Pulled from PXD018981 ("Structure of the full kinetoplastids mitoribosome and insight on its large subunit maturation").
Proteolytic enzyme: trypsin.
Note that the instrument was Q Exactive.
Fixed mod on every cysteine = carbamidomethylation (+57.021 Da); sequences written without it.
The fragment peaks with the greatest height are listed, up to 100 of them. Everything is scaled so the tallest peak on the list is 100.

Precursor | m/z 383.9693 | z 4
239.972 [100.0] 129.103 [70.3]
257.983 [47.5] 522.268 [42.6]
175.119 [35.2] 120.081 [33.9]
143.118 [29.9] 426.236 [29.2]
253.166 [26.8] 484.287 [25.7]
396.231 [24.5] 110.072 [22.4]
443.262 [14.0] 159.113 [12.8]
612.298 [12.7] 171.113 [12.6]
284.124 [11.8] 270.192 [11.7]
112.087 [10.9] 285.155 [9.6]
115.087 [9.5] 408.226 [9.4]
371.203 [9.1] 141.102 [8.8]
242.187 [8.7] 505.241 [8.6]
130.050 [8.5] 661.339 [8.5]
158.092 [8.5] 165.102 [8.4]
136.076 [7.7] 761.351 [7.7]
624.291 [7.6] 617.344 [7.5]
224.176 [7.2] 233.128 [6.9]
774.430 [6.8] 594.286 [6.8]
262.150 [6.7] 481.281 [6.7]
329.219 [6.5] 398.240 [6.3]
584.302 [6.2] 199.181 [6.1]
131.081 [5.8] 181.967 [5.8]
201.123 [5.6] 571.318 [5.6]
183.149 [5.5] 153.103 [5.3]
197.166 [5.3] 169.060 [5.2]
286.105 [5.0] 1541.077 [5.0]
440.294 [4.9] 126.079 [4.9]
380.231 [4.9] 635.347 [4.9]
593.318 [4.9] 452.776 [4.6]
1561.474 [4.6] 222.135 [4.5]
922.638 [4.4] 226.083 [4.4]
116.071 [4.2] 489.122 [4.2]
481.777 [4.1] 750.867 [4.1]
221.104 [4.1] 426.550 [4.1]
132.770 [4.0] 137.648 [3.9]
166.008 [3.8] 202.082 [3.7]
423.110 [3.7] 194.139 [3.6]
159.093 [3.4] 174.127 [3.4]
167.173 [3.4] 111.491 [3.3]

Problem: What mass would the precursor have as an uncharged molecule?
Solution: Result 1531.848 Da; calc: (m/z − 1.00728) × 4.

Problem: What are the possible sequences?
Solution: KLSNEGILRPYSR
Confidence: high, 99%
Runners-up: n/a

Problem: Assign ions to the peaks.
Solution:
522.268,y4
175.119,y1
426.236,b4-NH3
396.231,y6++
443.262,b4
612.298,b6-NH3
112.087,imm. R-NH3
242.187,b2
505.241,y4-NH3
661.339,y5-NH3
158.092,y1-NH3
136.076,imm. Y
224.176,b2-H2O
774.430,y6-NH3
262.150,y2
481.281,y8++
329.219,b3
452.776,y7++
222.135,b4++

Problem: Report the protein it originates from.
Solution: Ribosomal protein S6 (LtaPh_3404400, A0A640KX95, Leishmania tarentolae), residues 38 to 50.